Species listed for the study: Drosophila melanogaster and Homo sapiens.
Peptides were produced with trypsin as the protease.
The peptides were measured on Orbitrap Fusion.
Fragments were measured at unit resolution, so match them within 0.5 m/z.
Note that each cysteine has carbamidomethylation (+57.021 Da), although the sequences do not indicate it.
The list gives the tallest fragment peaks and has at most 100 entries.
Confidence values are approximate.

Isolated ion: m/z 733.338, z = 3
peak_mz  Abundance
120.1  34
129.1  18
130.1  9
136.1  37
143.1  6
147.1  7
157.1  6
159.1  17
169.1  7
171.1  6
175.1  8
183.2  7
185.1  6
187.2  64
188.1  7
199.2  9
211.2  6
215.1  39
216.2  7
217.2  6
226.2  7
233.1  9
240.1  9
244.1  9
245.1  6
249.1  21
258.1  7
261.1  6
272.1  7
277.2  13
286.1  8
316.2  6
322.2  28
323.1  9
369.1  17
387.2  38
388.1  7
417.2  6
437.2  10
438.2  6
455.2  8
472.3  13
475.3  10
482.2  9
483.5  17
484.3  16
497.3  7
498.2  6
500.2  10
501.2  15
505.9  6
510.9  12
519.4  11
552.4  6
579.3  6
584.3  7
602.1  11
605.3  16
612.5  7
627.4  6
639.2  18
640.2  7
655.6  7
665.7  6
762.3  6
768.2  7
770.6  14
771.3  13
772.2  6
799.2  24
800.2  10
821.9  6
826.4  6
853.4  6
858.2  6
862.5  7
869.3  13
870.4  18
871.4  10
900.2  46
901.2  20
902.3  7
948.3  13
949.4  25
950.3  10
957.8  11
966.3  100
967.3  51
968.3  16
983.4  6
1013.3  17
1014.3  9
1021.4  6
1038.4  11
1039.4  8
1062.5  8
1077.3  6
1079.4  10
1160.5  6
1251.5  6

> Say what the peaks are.
* 175.1 = y1 +R
* 322.2 = y2 +F
* 437.2 = y3 +D
* 639.2 = y5 +SD
* 799.2 = y6 +C
* 900.2 = y7 +T
* 1013.3 = y8 +L
* 1160.5 = y9 +F
* 258.1 = b4++
* 602.1 = b5 +S
* 870.4 = b8 +PNG
* 1038.4 = b10 +PA
* 853.4 = b8-NH3
* 949.4 = b9-H2O
* 475.3 = b9-H2O++
* 1021.4 = b10-NH3
* 771.3 = b14-H2O++
* 249.1 = a2 or b4-H2O++
* 120.1 = imm. F
* 136.1 = imm. Y
* 640.2 = y5 iso1
* 800.2 = y6 iso1
* 871.4 = b8 iso1
* 901.2 = y7 iso1
* 950.3 = b9-H2O iso1
* 1014.3 = y8 iso1
* 1039.4 = b10 iso1

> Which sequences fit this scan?
#1 YITHSPNGPAFLTCSDDFR (99%)